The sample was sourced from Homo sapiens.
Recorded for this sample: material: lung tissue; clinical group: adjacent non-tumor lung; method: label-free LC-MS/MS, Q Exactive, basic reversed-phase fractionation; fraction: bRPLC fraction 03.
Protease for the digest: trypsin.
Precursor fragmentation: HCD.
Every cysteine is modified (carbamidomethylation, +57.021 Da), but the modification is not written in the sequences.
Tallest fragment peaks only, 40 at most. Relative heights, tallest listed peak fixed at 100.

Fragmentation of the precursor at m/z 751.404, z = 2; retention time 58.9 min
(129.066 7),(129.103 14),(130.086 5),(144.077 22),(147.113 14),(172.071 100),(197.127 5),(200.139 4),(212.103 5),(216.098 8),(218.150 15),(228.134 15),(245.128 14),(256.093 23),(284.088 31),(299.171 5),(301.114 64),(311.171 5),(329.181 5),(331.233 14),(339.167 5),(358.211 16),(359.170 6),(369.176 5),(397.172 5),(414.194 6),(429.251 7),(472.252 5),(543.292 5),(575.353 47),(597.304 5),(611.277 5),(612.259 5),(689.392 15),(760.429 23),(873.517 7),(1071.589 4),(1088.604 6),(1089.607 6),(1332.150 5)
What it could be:
1. (carb)-QELNTLANPFLAK (confident, 99%)
Chemical formula: C67H108N18O21 | Monoisotopic mass: 1500.7936 Da | Share of listed intensity explained: 90% | Cleavages seen: 10 of 12 | Protein: Alpha-hemoglobin-stabilizing protein (AHSP, Q9NZD4) | Location: 72-84 | Protein's organism: Homo sapiens | Residues whose order the peaks leave open: N4-T5, P9-F10
Marked peaks:
ion	m/z
y1-H2O	129.10
y1-NH3	130.09
a1	144.08
y1	147.11
b1	172.07
y2-H2O	200.14
int(NP)	212.10
int(NT)	216.10
y2	218.15
int(LN)	228.13
int(PF)	245.13
b2-NH3	284.09
int(LAN)	299.17
b2	301.11
int(LNT-H2O)	311.17
int(LNT)	329.18
y3	331.23
int(PFL)	358.21
int(NPF)	359.17
b3-NH3	397.17
b3	414.19
int(PFLA)	429.25
int(NPFL)	472.25
y5	575.35
b5-H2O	611.28
b5-NH3	612.26
y6	689.39
y7	760.43
y8	873.52
y10-NH3	1071.59
y10	1088.60
y10 isotope	1089.61